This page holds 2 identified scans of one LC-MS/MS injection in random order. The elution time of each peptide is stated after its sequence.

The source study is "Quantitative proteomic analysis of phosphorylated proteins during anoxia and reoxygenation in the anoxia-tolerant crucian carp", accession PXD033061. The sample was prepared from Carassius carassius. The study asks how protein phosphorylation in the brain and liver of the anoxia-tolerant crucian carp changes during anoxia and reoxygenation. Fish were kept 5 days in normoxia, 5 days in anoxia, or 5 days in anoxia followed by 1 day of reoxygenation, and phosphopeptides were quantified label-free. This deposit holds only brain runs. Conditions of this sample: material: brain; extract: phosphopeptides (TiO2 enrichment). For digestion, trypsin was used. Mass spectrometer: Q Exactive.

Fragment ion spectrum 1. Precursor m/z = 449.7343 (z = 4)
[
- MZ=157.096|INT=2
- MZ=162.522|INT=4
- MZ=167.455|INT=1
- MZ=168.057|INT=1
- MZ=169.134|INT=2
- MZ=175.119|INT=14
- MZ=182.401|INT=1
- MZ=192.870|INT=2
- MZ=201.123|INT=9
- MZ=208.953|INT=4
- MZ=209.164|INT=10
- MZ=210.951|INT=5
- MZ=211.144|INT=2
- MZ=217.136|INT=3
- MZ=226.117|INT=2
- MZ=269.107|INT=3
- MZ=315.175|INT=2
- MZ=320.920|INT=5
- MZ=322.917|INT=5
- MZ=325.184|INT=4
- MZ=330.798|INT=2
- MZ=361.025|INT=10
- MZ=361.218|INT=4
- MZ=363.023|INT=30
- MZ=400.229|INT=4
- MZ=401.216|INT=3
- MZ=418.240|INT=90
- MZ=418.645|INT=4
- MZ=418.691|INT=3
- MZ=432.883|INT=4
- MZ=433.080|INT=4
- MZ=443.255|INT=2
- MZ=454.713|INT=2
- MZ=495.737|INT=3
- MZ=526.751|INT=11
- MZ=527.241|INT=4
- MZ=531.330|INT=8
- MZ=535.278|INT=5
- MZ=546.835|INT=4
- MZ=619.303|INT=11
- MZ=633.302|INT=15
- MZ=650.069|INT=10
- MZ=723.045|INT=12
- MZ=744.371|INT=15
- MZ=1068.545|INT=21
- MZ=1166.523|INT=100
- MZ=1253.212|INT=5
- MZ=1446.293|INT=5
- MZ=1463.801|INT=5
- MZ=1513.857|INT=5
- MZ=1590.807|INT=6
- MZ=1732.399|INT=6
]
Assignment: LMHRHS[+79.9663]PLNVLGSVR
Estimated confidence: 0.99
Marked peaks: 175.119 y1, 211.144 internal PL, 217.136 a2, 269.107 internal MH, 325.184 internal PLN, 361.218 y3, 400.229 y4-H2O, 401.216 y4-NH3, 418.240 y4, 526.751 b8^2+, 531.330 y5, 633.302 b10^2+, 744.371 b6-H3PO4, 1068.545 b9-H3PO4, 1166.523 b9
Recorded at 43.0 min

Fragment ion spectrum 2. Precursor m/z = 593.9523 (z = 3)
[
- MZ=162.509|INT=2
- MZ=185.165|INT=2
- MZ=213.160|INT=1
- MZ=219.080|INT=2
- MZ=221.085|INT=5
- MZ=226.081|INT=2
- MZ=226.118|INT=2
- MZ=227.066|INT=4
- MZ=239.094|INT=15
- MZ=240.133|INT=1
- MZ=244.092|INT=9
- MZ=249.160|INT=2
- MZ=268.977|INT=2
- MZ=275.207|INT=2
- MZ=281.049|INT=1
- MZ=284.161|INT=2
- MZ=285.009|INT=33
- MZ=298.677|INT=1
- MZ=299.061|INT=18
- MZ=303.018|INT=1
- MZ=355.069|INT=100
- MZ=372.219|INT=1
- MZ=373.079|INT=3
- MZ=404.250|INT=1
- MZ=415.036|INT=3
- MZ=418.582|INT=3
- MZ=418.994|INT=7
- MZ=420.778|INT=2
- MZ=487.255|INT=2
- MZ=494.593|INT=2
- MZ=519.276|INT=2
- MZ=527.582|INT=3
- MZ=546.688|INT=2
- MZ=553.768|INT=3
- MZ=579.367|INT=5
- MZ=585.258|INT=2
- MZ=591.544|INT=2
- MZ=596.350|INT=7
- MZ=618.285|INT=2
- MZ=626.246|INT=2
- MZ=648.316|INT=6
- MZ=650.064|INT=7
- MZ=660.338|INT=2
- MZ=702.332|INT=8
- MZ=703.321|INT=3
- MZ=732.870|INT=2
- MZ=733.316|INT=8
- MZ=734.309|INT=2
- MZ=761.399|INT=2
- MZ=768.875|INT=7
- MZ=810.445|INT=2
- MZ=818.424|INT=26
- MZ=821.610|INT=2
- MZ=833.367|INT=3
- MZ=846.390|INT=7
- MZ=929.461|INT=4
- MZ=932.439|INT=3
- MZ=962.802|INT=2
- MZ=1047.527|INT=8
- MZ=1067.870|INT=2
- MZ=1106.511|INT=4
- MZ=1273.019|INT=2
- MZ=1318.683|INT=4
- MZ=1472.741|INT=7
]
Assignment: DQAM[+15.9949]ASLTQGIEDEKK
Estimated confidence: 0.99
Marked peaks: 226.081 b2-H2O, 227.066 b2-NH3, 244.092 b2, 275.207 y2, 404.250 y3, 519.276 y4, 648.316 y5, 733.316 b7, 761.399 y6, 768.875 y14^2+, 818.424 y7, 929.461 y8-NH3, 1047.527 y9, 1318.683 y12
Recorded at 39.5 min